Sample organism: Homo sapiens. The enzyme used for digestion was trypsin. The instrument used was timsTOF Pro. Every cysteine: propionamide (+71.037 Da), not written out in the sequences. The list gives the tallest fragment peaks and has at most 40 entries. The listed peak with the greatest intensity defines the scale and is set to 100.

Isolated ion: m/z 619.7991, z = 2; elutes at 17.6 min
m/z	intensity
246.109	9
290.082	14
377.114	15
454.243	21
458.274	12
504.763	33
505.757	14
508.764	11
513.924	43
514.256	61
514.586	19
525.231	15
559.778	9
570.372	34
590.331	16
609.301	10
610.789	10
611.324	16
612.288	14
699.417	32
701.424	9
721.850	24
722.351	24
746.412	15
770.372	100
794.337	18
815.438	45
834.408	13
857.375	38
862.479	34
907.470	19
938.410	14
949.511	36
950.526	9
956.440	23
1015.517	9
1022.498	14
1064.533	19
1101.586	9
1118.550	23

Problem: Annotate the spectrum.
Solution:
m/z 570.372: y5
m/z 699.417: y6
m/z 862.479: y7
m/z 949.511: y8
m/z 1064.533: y9
m/z 290.082: b2
m/z 377.114: b3
m/z 938.410: b7
m/z 610.789: precursor-H2O++

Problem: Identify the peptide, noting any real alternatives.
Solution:
1) CDSYEIRPGK (99%)

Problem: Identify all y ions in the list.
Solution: y5, y6, y7, y8 and y9.

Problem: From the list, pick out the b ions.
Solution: b2, b3 and b7.